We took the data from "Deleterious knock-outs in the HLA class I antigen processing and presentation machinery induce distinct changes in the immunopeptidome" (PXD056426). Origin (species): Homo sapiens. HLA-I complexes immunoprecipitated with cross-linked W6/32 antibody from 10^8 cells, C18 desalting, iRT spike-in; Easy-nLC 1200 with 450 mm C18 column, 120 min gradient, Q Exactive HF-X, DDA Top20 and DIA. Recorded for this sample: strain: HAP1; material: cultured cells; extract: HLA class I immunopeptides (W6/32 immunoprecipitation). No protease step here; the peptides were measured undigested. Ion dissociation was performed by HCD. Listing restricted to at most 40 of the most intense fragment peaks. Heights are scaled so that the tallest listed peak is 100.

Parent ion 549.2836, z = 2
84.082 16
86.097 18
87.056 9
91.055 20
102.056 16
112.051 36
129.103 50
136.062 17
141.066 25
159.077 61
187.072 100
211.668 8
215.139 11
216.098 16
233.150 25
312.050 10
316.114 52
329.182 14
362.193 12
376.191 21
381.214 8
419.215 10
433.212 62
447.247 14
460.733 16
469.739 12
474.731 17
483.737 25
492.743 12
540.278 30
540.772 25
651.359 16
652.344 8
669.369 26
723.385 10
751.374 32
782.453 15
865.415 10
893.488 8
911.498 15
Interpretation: GEELKGHNTL, 0.99
Chemical formula: C46H76N14O17
Calculated mass: 1096.5513 Da
Intensity explained: 74%
Bond coverage: 6 of 9
Identified fragments: 187.072 = b2; 433.212 = b8^2; 159.077 = a2; 316.114 = b3; 751.374 = b7; 540.278 = precursor-18^2; 669.369 = y6; 540.772 = precursor-17^2; 233.150 = y2; 483.737 = b9^2; 376.191 = b7^2; 86.097 = imm(L/I); 474.731 = b9-18^2; 216.098 = int(NT); 102.056 = imm(E); 651.359 = y6-18; 84.082 = imm(K-17); 911.498 = y8; 782.453 = y7; 329.182 = y3-18; 447.247 = y8-18^2; 215.139 = y2-18; 723.385 = a7; 865.415 = b8; 87.056 = imm(N); 652.344 = y6-17; 893.488 = y8-18